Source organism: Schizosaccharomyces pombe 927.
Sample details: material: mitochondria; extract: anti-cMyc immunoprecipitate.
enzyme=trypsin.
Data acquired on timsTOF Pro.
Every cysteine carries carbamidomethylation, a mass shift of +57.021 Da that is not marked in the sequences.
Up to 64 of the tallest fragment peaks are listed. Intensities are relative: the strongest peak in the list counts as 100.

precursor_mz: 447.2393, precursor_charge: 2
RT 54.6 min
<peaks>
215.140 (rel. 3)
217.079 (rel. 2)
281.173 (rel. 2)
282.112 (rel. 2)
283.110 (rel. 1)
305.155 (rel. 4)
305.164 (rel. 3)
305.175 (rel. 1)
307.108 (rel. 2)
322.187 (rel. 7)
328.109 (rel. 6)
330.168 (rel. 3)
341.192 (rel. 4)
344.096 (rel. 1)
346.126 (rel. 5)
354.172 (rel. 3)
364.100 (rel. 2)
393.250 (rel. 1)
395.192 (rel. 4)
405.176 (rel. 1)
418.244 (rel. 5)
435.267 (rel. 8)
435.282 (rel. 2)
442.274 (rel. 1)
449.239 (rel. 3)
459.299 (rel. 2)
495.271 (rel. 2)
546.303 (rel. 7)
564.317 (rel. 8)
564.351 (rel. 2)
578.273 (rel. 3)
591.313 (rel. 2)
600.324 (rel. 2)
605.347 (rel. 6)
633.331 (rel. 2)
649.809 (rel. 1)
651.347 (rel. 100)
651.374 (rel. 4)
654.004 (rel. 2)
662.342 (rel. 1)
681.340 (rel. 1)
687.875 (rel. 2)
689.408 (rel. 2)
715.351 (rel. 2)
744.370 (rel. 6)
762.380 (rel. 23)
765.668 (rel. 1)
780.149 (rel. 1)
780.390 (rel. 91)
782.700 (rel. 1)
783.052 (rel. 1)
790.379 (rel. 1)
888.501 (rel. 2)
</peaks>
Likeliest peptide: IESELFR (99%)
Modifications: none | Calculated monoisotopic mass: 892.4654 Da | Bond coverage: 5 of 6 | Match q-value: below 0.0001 | Residues whose order the peaks leave open: F6-R7
Fragment assignments:
  651.347 y5
  780.390 y6
  762.380 y6-H2O
  564.317 y4
  435.267 y3
  546.303 y4-H2O
  322.187 y2
  418.244 y3-NH3
  346.126 internal ESE
  305.164 y2-NH3
  330.168 b3
  215.140 a2
  633.331 y5-H2O